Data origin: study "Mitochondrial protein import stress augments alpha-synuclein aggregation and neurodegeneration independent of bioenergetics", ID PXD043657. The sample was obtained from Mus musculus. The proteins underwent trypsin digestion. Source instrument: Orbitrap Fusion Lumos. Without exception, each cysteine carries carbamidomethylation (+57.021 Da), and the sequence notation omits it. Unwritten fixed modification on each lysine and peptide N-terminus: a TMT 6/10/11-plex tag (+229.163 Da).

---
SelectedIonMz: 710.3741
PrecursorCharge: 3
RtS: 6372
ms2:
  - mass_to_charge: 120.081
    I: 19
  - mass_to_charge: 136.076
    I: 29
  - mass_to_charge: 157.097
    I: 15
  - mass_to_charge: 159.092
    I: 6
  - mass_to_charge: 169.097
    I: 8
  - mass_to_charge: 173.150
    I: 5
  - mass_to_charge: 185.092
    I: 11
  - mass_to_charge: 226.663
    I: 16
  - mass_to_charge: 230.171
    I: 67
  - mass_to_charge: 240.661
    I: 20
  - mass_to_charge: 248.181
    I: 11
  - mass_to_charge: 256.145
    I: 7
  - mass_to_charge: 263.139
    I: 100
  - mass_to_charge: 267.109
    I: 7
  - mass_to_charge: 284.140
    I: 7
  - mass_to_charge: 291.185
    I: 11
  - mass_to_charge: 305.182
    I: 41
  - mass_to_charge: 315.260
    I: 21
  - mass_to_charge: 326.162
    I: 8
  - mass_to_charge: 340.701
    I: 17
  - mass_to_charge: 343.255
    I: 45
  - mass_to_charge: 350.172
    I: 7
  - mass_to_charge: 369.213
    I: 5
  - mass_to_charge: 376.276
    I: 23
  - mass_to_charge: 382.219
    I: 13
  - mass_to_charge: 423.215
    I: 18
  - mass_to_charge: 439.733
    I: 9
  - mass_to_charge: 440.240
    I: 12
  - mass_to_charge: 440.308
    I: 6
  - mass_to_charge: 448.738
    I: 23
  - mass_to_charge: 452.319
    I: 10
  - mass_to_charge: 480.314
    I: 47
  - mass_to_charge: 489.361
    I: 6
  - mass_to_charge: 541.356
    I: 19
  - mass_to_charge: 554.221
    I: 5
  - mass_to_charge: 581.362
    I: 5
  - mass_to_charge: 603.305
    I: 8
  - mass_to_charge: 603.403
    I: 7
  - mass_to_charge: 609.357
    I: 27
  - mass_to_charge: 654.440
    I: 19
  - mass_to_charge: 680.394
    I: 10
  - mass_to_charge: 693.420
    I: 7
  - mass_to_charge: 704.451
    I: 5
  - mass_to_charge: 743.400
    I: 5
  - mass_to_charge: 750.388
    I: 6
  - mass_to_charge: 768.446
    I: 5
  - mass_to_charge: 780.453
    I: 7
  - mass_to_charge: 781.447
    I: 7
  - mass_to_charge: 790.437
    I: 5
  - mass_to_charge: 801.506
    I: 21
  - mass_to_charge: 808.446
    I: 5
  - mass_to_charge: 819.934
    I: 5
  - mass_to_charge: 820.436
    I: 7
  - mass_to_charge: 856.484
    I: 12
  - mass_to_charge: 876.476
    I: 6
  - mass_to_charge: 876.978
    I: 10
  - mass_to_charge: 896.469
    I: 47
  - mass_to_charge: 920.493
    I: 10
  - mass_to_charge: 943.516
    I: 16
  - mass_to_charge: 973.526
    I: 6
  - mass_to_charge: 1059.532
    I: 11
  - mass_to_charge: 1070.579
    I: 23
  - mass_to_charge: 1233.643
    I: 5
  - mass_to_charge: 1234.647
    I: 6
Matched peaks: 263.139 is y(2); 230.171 is tag ion; 480.314 is b(2); 896.469 is b(6); 343.255 is b(1); 305.182 is b(3)++; 136.076 is Imm-Y; 609.357 is b(3); 448.738 is b(6)++; 1070.579 is y(9); 315.260 is a(1); 240.661 is b(2)++; 120.081 is Imm-F; 340.701 is b(4)++; 157.097 is int SP-CO; 382.219 is b(5)-H2O++; 440.240 is int PWR; 1059.532 is b(7); 185.092 is int SP; 680.394 is b(4); 452.319 is a(2); 439.733 is b(6)-H2O++; 169.097 is int PA; 603.305 is int YPWR; 781.447 is b(5); 256.145 is int PW-CO; 350.172 is y(3); 267.109 is int HE; 284.140 is int PW; 973.526 is y(8); 1234.647 is y(10) isotope; 159.092 is Imm-W; 369.213 is int PALS; 1233.643 is y(10); 581.362 is a(3)
Hits: {"LHEATDYPWRPALSPF": "99%"}
Modifications: only the fixed ones
Theoretical neutral mass: 2128.0945 Da
Precursor error: +2.8 ppm
Share of listed intensity explained: 71%
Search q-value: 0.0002
From protein: Laminin subunit gamma-1 (Lamc1, P02468)
Residues: 625-640
Precursor neutral mass: 2128.100 Da
Residues whose order the peaks leave open: W9-L13, P15-F16